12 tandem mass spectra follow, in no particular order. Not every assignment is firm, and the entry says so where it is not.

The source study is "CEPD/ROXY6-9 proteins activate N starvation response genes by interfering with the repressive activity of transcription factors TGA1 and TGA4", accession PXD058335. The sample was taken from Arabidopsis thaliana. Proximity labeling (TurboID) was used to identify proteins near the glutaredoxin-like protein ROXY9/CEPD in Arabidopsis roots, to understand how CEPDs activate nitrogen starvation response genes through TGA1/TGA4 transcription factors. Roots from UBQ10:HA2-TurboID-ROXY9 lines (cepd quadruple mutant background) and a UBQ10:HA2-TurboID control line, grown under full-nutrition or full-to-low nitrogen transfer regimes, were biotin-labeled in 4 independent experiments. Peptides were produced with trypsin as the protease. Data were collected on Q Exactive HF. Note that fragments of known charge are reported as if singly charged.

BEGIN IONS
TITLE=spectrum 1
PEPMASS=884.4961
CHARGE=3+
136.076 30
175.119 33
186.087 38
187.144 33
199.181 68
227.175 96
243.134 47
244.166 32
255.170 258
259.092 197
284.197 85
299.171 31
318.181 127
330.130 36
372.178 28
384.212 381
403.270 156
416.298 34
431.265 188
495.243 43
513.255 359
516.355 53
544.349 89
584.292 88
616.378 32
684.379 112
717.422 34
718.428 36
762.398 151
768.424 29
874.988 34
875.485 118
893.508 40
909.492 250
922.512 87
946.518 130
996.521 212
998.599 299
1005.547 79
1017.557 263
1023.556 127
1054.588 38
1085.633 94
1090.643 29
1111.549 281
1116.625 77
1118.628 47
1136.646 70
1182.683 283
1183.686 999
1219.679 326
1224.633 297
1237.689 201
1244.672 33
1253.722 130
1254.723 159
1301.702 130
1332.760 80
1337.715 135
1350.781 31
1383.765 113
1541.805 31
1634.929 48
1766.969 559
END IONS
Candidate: RPVVNLGGETLTIGQVAAIS[+27.9949]TVGGSVK, outside chance; else RPVVNLGGETLTIGQVAAISTVGGS[+27.9949]VK, outside chance; else RPVVNLGGETLTIGQVAAIST[+27.9949]VGGSVK, outside chance
Peak annotations (top candidate):
1219.679 → b12-H2O+
1017.557 → y11+
1237.689 → b12+
762.398 → y8+
1301.702 → y14+
946.518 → y10+
1023.556 → b10+
875.485 → y9+
922.512 → b9+
1332.760 → b13-H2O+
1005.547 → b10-H2O+
1116.625 → y12+
1136.646 → b11+
1634.929 → b16+
1118.628 → b11-H2O+
718.428 → b7-H2O+
1244.672 → y13+
1350.781 → b13+
299.171 → internal-IGQ
768.424 → b15++

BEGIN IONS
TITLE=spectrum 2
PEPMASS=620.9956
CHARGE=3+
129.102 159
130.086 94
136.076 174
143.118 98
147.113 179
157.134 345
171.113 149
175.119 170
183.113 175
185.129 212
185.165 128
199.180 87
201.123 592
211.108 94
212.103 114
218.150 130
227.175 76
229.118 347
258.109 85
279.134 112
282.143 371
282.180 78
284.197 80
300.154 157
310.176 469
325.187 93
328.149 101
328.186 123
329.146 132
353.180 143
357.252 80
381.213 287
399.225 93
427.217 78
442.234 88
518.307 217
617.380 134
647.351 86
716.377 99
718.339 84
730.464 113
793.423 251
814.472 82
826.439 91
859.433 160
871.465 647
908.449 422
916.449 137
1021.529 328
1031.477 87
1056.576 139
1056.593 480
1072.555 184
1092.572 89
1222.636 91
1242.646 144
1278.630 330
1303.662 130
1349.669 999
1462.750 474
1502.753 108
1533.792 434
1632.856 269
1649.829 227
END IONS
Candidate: EVVAIAS[+27.9949]AALDGFKNEAK, probable
Bonds covered: 11 of 17
Peak annotations:
1349.669 → y13+
201.123 → a2+
1462.750 → y14+
310.176 → b3-H2O+
1533.792 → y15+
908.449 → y8+
282.143 → internal-IAS[+27.9949]-H2O
229.118 → b2+
157.134 → internal-AI-CO
1278.630 → y12+
1021.529 → y9+
381.213 → b4-H2O+
1632.856 → y16+
793.423 → y7+
185.129 → internal-AI
147.113 → y1+
129.102 → y1-H2O+
300.154 → internal-IAS[+27.9949]
171.113 → internal-VA
329.146 → internal-AS[+27.9949]AA
218.150 → y2+
328.186 → b3+
143.118 → internal-VA-CO
130.086 → y1-NH3+
211.108 → b2-H2O+
399.225 → b4+
1092.572 → y10+
258.109 → internal-AS[+27.9949]A
284.197 → internal-VAI

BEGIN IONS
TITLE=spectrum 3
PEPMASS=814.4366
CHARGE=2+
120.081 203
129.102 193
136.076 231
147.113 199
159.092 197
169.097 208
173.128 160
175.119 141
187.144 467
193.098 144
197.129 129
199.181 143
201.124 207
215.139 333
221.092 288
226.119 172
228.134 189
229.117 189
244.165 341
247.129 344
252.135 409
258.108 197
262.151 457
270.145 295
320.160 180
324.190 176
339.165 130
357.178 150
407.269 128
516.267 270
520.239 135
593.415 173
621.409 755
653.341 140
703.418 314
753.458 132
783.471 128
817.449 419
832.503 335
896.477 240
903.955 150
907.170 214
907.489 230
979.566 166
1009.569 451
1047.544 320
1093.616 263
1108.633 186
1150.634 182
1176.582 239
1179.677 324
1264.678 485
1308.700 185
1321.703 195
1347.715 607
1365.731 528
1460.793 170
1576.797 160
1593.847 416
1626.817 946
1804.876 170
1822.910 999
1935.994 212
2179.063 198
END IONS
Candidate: GYVEAVLN[-17.0265]SLAANVPK, outside chance; else GYVEAVLNSLAAN[-17.0265]VPK, outside chance
Peak annotations (top candidate):
1009.569 → y10+
244.165 → y2+
1179.677 → y12+
221.092 → b2+
896.477 → y9+
136.076 → imm. Y
147.113 → y1+
129.102 → y1-H2O+
1108.633 → y11+
1308.700 → y13+
320.160 → b3+
193.098 → a2+
520.239 → b5+

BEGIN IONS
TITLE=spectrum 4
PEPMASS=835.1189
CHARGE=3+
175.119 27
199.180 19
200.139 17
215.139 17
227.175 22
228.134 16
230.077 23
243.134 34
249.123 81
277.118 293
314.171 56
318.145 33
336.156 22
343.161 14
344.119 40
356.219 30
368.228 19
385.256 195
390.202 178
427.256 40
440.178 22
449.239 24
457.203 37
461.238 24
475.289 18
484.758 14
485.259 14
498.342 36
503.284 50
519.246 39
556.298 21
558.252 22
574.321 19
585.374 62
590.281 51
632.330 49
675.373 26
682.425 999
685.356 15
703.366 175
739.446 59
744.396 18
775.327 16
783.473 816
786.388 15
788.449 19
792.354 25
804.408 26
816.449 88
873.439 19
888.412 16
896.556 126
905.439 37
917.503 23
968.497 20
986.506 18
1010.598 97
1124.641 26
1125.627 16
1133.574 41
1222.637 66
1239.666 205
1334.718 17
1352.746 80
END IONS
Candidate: FEILEAITSFLNN[+0.9840]NITPSLPLR, uncertain; else FEILEAITSFLN[+0.9840]NNITPSLPLR, uncertain
Source protein: Phenylalanine ammonia-lyase 1 (PAL1, P35510)
Peak annotations (top candidate):
682.425 → y6+
783.473 → y7+
277.118 → b2+
1239.666 → y11+
385.256 → y3+
390.202 → b3+
703.366 → b6+
896.556 → y8+
1010.598 → y9+
816.449 → b7+
249.123 → a2+
1352.746 → y12+
1222.637 → y11-NH3+
585.374 → y5+
314.171 → internal-LEA
503.284 → b4+
632.330 → b5+
344.119 → internal-NN[+0.9840]N
427.256 → internal-ILEA
457.203 → internal-LNN[+0.9840]N
498.342 → y4+
243.134 → internal-EI
318.145 → internal-TSF-H2O
356.219 → internal-EIL
175.119 → y1+
675.373 → a6+
449.239 → internal-ITSF
230.077 → internal-NN[+0.9840]
917.503 → b8+
336.156 → internal-TSF
227.175 → internal-IL
368.228 → y3-NH3+
199.180 → internal-IL-CO
475.289 → a4+
215.139 → internal-IT
200.139 → internal-LN-CO
228.134 → internal-LN
1125.627 → y10+
685.356 → b6-H2O+
343.161 → internal-LNN[+0.9840]
485.259 → internal-EILE

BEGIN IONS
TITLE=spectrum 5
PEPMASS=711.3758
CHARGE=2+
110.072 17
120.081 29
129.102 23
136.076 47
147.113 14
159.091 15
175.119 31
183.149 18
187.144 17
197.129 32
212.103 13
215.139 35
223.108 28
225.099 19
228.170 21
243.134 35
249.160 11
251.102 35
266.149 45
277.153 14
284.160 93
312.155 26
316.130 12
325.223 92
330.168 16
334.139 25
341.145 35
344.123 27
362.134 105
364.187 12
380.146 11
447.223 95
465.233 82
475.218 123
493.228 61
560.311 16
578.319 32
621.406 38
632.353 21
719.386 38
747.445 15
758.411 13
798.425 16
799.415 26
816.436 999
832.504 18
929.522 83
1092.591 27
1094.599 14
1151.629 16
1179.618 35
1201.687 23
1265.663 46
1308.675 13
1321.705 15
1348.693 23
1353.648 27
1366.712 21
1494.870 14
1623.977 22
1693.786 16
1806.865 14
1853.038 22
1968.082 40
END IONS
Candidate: [+27.9949]-ITSYLPSGGPFVR, uncertain; else IT[+27.9949]SYLPSGGPFVR, outside chance; else ITS[+27.9949]YLPSGGPFVR, outside chance
Peak annotations (top candidate):
816.436 → y8+
475.218 → b4-H2O+
929.522 → y9+
465.233 → a4+
493.228 → b4+
136.076 → imm. Y
719.386 → y7+
1179.618 → y11+
215.139 → a2+
243.134 → b2+
251.102 → internal-SY
175.119 → y1+
120.081 → imm. F
223.108 → internal-SY-CO
1092.591 → y10+
312.155 → b3-H2O+
799.415 → y8-NH3+
632.353 → y6+
798.425 → y8-H2O+
330.168 → b3+
277.153 → internal-YL
212.103 → internal-GGP
364.187 → internal-SYL
249.160 → internal-YL-CO

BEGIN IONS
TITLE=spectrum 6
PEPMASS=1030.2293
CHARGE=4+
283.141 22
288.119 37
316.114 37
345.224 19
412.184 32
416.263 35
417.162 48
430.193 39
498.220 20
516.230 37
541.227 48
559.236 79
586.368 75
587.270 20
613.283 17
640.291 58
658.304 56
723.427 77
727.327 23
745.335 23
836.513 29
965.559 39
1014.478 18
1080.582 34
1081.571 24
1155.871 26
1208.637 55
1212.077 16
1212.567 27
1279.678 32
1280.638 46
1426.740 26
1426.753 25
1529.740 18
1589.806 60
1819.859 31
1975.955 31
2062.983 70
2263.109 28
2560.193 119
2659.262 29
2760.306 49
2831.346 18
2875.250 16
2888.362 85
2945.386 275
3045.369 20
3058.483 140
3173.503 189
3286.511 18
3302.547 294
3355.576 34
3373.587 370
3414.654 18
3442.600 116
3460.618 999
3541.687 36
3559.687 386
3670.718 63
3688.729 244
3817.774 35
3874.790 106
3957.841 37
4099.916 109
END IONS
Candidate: AATGEEVSAEDLGGATVHC[+57.0215]TVSGVS[+27.9949]DYFAQDELHGLAIGR, probable
Bonds covered: 31 of 39
Peak annotations:
3460.618 → y33+
3559.687 → y34+
3373.587 → y32+
3302.547 → y31+
2945.386 → y28+
3688.729 → y35+
3173.503 → y30+
3058.483 → y29+
2560.193 → y23+
3442.600 → y33-H2O+
3874.790 → y37+
2888.362 → y27+
559.236 → b6+
723.427 → y7+
586.368 → y6+
2062.983 → y19+
3670.718 → y35-H2O+
1589.806 → y14+
640.291 → b7-H2O+
658.304 → b7+
1208.637 → y11+
2760.306 → y25+
417.162 → internal-TGEE
541.227 → b6-H2O+
965.559 → y9+
430.193 → b5+
3957.841 → y38-H2O+
288.119 → internal-TGE
316.114 → internal-GEE
3541.687 → y34-H2O+
416.263 → y4+
3817.774 → y36+
3355.576 → y32-H2O+
1080.582 → y10+
412.184 → b5-H2O+
1279.678 → y12+
1819.859 → y16+
1975.955 → y18+
836.513 → y8+
2659.262 → y24+
2263.109 → y21+
1426.740 → y13+
727.327 → b8-H2O+
745.335 → b8+
283.141 → b4-H2O+
345.224 → y3+
2831.346 → y26+
1529.740 → y29++
1212.077 → y22++

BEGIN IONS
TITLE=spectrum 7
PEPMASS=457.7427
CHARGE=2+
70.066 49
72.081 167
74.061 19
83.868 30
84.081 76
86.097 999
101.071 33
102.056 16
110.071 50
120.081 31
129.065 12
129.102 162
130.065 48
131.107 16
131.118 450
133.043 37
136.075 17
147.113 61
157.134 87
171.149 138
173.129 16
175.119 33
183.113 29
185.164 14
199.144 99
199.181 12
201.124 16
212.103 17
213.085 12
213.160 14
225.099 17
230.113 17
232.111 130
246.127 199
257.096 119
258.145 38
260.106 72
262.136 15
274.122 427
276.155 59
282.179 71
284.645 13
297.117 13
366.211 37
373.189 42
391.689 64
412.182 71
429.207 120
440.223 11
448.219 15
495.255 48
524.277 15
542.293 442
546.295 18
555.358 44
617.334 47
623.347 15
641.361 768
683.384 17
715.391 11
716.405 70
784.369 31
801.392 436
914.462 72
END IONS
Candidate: LC[+57.0215]VLH[+15.9949]EK, probable
Bonds covered: 6 of 6
Peak annotations:
86.097 → imm. L/I
641.361 → y5+
542.293 → y4+
801.392 → y6+
274.122 → b2+
246.127 → a2+
72.081 → imm. V
129.102 → y1-H2O+
232.111 → internal-C[+57.0215]V-CO
429.207 → y3+
84.081 → imm. K-NH3
260.106 → internal-C[+57.0215]V
412.182 → y3-NH3+
147.113 → y1+
276.155 → y2+
110.071 → imm. H
495.255 → internal-VLH[+15.9949]E
373.189 → b3+
258.145 → y2-H2O+
366.211 → internal-VLH[+15.9949]
133.043 → imm. C(cam)
784.369 → y6-NH3+
102.056 → imm. E
524.277 → y4-H2O+
623.347 → y5-H2O+
185.164 → internal-VL-CO
213.160 → internal-VL

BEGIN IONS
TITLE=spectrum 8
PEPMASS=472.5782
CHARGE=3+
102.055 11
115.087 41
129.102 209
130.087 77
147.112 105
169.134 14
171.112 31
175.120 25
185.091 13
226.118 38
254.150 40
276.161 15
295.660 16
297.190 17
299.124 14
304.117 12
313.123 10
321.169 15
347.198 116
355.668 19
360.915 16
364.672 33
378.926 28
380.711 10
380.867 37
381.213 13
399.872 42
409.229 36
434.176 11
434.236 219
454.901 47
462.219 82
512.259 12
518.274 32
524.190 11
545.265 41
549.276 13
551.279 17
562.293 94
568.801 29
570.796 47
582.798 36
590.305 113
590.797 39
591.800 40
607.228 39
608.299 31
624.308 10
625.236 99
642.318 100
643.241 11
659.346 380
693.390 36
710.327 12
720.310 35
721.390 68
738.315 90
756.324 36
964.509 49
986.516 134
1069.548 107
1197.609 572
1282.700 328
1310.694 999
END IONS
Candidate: LGAM[+57.0215]PEGLKDAEK, uncertain; else [+57.0215]-LGAMPEGLKDAEK, outside chance
Peak annotations (top candidate):
129.102 → y1-H2O+
986.516 → y9+
347.198 → y3+
590.305 → y5+
1069.548 → b10+
147.112 → y1+
462.219 → y4+
130.087 → y1-NH3+
570.796 → b11++
171.112 → b2+
295.660 → y5++
102.055 → imm. E
380.711 → y7++

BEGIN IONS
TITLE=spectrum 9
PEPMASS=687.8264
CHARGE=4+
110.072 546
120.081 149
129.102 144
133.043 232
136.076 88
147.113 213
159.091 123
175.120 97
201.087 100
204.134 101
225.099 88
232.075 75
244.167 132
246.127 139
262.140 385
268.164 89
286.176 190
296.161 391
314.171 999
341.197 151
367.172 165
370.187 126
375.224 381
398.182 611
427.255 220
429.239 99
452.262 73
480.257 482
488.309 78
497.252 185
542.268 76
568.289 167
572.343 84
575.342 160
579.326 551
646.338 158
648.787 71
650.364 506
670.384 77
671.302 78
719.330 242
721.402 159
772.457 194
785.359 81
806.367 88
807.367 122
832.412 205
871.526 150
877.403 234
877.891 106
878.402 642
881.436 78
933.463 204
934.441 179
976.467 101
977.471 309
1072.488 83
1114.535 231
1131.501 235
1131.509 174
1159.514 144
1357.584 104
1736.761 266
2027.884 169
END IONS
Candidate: HSAALVAAC[+57.0215]IS[+27.9949]TIEHSTWNESNHGK, uncertain; else HSAALVAAC[+57.0215]IST[+27.9949]IEHSTWNESNHGK, outside chance
Peak annotations (top candidate):
579.326 → b6+
110.072 → imm. H
650.364 → b7+
480.257 → b5+
1736.761 → y15-H2O+
133.043 → imm. C(cam)
147.113 → y1+
934.441 → y16++
2027.884 → y17+
367.172 → b4+
721.402 → b8+
341.197 → y3+
1159.514 → y10+
129.102 → y1-H2O+
159.091 → imm. W
877.891 → y15++
204.134 → y2+
225.099 → b2+
1072.488 → y9+
785.359 → y7+
881.436 → b9+
542.268 → y5+
452.262 → a5+
648.787 → y11++

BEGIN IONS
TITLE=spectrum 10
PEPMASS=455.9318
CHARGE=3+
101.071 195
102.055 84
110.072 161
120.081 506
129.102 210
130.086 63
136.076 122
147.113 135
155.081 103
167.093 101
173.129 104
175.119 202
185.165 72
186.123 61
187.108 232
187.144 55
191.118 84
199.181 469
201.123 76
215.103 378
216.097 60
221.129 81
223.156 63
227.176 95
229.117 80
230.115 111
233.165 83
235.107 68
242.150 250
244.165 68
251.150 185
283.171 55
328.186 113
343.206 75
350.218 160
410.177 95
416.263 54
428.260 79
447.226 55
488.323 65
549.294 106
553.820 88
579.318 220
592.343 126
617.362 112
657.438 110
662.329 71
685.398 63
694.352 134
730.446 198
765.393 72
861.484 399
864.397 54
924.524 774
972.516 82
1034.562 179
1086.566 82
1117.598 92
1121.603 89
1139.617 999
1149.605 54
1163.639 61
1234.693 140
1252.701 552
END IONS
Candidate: LLSQH[+57.0215]LETVIR, outside chance
Peak annotations:
1139.617 → y9+
924.524 → y7+
1252.701 → y10+
199.181 → a2+
175.119 → y1+
730.446 → y6+
101.071 → imm. Q
110.072 → imm. H
1234.693 → y10-H2O+
617.362 → y5+
410.177 → internal-SQH[+57.0215]
227.176 → b2+
1121.603 → y9-H2O+
102.055 → imm. E
488.323 → y4+

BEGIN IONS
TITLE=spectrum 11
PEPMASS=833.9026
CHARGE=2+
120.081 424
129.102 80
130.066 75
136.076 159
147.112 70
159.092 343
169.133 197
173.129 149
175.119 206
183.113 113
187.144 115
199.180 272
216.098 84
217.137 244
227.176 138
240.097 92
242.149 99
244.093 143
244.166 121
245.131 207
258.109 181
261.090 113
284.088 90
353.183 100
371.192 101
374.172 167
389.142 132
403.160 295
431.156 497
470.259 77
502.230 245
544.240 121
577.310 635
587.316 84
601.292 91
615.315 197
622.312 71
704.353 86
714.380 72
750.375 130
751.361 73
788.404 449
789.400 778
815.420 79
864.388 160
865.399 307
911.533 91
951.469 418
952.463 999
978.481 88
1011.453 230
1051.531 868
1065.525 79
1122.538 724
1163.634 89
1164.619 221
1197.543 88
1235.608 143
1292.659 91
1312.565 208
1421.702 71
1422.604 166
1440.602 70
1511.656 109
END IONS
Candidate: LIQDWFC[+57.0215]NSD[+57.0215]IAK, favoured
Peak annotations:
120.081 → imm. F
159.092 → imm. W
199.180 → a2+
1011.453 → y8+
1312.565 → y10+
1422.604 → y11-H2O+
864.388 → y7+
227.176 → b2+
1197.543 → y9+
704.353 → y6+
129.102 → y1-H2O+
470.259 → b4+
147.112 → y1+
1440.602 → y11+

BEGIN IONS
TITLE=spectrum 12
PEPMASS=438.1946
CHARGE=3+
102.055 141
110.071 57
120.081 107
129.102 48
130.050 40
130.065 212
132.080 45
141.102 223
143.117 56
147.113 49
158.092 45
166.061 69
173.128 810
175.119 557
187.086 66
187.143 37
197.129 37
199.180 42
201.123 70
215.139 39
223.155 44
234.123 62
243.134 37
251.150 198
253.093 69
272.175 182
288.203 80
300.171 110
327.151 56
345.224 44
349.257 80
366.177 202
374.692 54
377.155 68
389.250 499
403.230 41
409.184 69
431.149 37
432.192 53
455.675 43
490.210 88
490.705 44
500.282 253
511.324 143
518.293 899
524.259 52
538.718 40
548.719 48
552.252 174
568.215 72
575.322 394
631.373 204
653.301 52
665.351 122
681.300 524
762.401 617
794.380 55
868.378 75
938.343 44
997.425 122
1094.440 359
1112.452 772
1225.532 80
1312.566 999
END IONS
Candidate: SIDEINAELDR with a calcium ion in place of two protons (+37.947 Da) (unlocalised), probable
Source protein: Phragmoplastin DRP1C (DRP1C, Q8LF21)
Peak annotations:
1312.566 → parent+
173.128 → a2+
1112.452 → y9+
175.119 → y1+
1094.440 → y9-H2O+
102.055 → imm. E
997.425 → y8+
490.210 → y8-H2O++
1225.532 → y10+
868.378 → y7+
201.123 → b2+
409.184 → y10+++
432.192 → parent-H2O+++
158.092 → y1-NH3+
490.705 → y8-NH3++
403.230 → y3+